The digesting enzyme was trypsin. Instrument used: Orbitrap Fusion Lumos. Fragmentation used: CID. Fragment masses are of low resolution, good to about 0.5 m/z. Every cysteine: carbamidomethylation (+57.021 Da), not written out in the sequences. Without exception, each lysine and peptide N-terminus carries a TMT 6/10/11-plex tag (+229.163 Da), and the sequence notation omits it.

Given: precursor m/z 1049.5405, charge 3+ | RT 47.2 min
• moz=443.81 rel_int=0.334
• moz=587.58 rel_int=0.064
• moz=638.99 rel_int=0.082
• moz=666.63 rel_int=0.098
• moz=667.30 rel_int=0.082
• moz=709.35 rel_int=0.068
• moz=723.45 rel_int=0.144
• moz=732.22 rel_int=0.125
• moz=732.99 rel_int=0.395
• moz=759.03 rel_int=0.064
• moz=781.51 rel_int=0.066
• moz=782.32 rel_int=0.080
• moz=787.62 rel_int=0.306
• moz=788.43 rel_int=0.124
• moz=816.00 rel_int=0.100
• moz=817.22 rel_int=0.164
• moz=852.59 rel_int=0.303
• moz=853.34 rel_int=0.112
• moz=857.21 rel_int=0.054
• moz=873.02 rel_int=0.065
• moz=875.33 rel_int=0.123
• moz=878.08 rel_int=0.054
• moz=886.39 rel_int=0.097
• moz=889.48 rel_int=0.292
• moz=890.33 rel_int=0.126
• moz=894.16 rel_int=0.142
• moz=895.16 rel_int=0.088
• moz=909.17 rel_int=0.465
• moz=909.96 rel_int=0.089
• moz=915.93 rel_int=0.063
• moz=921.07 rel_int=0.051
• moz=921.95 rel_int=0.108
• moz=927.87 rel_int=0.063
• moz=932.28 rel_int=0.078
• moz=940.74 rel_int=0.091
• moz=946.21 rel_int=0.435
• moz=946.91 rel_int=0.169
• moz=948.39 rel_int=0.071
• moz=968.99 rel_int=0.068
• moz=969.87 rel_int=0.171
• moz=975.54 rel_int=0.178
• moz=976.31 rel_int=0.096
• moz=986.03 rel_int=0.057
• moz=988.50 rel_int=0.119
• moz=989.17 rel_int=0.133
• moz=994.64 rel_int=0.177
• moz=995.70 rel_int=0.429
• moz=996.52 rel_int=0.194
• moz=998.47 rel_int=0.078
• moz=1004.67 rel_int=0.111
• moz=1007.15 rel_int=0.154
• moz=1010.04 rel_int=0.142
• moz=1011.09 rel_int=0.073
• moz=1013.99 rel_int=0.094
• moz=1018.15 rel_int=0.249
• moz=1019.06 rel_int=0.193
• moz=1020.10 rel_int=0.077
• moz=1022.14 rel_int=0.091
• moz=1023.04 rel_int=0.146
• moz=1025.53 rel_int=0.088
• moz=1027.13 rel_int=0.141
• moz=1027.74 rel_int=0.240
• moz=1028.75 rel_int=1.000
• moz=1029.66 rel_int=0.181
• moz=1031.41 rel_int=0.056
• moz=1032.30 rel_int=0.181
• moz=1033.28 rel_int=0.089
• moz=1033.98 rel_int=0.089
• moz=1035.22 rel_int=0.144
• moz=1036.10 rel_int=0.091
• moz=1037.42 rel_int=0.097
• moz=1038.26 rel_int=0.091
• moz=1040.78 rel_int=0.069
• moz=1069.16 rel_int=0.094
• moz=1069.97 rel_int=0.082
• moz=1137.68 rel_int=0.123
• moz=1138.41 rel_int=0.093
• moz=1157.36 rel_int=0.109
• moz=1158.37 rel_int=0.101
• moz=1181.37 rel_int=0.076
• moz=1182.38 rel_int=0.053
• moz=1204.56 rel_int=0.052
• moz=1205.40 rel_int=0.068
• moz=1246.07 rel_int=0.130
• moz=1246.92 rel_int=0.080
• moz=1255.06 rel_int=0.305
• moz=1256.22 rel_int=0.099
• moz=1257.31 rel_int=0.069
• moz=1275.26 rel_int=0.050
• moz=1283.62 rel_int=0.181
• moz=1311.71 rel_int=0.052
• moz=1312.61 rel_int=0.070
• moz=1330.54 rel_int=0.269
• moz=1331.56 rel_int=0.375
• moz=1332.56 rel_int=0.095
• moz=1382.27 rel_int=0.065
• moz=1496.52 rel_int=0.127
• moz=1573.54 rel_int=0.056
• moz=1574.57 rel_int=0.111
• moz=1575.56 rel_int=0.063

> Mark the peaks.
y12 1157.36, b1 587.58, b4 886.39, b4++ 443.81, b9++ 723.45, b11++ 816.00, b12++ 889.48, b13++ 946.21, b14++ 995.70, b15++ 1069.16, b16++ 1137.68, b17++ 1181.37, b18++ 1255.06, b19++ 1283.62, b20++ 1311.71, y16++ or b10++ 787.62, b21-H2O++ or b21-NH3++ 1331.56, y12 M+1 1158.37

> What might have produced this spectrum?
  KLADQCTGLQGFLVFHSFGGGTGSGF: 0.90